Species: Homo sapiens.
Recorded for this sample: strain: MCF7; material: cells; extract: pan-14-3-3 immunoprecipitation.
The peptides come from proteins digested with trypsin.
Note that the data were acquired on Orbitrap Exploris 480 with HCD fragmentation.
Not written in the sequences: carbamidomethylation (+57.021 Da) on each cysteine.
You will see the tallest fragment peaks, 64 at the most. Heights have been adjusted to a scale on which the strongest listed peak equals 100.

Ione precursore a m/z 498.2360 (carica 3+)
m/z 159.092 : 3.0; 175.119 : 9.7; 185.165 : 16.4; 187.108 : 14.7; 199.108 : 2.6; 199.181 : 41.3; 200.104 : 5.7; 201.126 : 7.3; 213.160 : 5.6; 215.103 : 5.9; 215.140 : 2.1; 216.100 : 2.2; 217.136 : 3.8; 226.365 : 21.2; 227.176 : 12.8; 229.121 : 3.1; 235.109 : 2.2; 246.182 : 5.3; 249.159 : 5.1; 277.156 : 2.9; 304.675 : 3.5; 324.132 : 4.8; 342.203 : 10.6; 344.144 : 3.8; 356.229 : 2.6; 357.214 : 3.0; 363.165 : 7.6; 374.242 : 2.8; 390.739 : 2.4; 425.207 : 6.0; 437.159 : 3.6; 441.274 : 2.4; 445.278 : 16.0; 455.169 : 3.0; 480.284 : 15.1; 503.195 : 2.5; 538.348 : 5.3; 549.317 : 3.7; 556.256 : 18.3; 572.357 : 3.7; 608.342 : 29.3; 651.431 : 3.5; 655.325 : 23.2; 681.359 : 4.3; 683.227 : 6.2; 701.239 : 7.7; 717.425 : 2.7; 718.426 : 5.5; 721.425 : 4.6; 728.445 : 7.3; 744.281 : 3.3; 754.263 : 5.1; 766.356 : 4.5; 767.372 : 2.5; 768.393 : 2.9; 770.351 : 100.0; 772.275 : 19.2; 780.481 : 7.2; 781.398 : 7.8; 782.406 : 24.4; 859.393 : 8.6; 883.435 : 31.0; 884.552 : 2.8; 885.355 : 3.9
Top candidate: EGHMMDALYAQVK, probability 99%
Molecular formula: C64H101N17O20S2
Theoretical neutral mass: 1491.6850 Da
Source protein: Partitioning defective 3 homolog (PARD3, Q8TEW0)
Protein positions: 1119-1131
Residues the ladder does not order: E1-H3, M5-D6, V12-K13
Annotation: 246.182 [y2+], 304.675 [y5++], 324.132 [b3+], 356.229 [y3-H2O+], 357.214 [y3-NH3+], 374.242 [y3+], 437.159 [b4-H2O+], 445.278 [y4+], 455.169 [b4+], 608.342 [y5+], 683.227 [b6-H2O+], 701.239 [b6+], 721.425 [y6+], 744.281 [a7+], 754.263 [b7-H2O+], 772.275 [b7+], 885.355 [b8+]
Likely also present: ILDVMYSR [z=2] - 175.119 [y1+], 227.176 [b2+], 342.203 [b3+], 441.274 [b4+], 556.256 [y4+], 655.325 [y5+], 770.351 [y6+], 883.435 [y7+]